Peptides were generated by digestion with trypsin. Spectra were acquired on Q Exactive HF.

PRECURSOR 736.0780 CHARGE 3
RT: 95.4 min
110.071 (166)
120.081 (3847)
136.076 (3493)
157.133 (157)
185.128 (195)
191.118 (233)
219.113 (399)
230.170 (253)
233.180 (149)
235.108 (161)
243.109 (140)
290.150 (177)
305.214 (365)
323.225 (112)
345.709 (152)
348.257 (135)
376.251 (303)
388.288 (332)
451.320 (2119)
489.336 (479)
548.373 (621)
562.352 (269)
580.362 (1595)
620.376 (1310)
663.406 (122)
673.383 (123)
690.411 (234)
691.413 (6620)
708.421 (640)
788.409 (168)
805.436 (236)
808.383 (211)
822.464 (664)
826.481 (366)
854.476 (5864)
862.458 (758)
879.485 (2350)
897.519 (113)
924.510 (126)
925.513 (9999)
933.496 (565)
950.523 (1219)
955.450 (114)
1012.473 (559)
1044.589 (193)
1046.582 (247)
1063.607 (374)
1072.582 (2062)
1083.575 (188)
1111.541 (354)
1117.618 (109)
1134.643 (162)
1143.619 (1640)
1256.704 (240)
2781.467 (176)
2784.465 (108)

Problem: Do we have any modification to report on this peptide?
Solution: Yes, this peptide carries a TMTpro tag on the N-terminus and a TMTpro tag on K15.

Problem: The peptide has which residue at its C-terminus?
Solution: It is lysine (K).

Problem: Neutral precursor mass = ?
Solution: First m/z − 1.00728, then × 3: 2205.212 Da.

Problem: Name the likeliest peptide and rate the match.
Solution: (+304.21)-ALMAYAFALAGNQEK(+304.21)
Certainty: 99%

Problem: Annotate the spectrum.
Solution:
  120.08 Imm-F
  136.08 Imm-Y
  157.13 internal AL-CO
  185.13 internal AL
  191.12 internal AF-CO
  219.11 internal AF
  235.11 internal AY
  243.11 internal NQ
  290.15 internal AFA
  305.21 whole tag
  345.71 y3-H2O++
  348.26 a1
  376.25 b1
  451.32 y1
  489.34 b2
  562.35 y2-H2O
  580.36 y2
  620.38 b3
  690.41 y3-H2O
  691.41 b4
  708.42 y3
  805.44 y4-NH3
  822.46 y4
  826.48 a5
  854.48 b5
  862.46 y5-NH3
  879.49 y5
  897.52 a6
  925.51 b6
  933.50 y6-NH3
  950.52 y6
  1044.59 a7
  1046.58 y7-NH3
  1063.61 y7
  1072.58 b7
  1117.62 y8-NH3
  1134.64 y8
  1143.62 b8
  1256.70 b9

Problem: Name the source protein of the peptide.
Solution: Alpha-1-inhibitor 3 (A1i3, P14046), residues 1151 to 1165 (not unique: other genes encoding it, 2).